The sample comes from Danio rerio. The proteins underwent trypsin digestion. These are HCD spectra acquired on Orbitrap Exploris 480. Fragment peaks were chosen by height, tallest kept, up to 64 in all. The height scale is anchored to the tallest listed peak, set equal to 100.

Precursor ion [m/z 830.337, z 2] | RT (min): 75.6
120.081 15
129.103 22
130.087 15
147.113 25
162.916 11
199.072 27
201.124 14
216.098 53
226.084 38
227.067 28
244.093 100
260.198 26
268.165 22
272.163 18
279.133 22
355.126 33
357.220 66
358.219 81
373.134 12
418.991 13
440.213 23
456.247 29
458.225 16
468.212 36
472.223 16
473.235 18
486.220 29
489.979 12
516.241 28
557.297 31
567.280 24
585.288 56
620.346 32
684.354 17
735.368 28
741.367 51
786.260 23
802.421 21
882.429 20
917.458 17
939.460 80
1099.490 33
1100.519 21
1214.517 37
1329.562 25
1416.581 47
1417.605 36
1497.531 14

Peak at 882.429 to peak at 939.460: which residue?
They sit 57.031 apart, and that matches glycine (G) (residue mass 57.021).

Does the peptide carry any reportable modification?
Yes, the peptide carries carbamidomethylation on C6 and carbamidomethylation on C11.

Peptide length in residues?
14 residues long.

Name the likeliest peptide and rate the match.
* NESDDC[Carbamidomethyl]GFDSC[Carbamidomethyl]LIK (prob. 99%)

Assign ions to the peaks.
mz,ion
120.081,Imm-F
129.103,y1-H2O
130.087,y1-NH3
147.113,y1
216.098,a2
226.084,b2-H2O
227.067,b2-NH3
244.093,b2
260.198,y2
620.346,y5
735.368,y6
882.429,y7
939.460,y8
1099.490,y9
1214.517,y10
1329.562,y11
1416.581,y12

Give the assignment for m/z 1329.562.
The identity of the m/z 1329.562 peak is y11: the last 11 residues (DDCGFDSCLIK), charge 1+.

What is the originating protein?
Thioredoxin-like 1 (txnl1, F6NTA0), residues 139 to 152.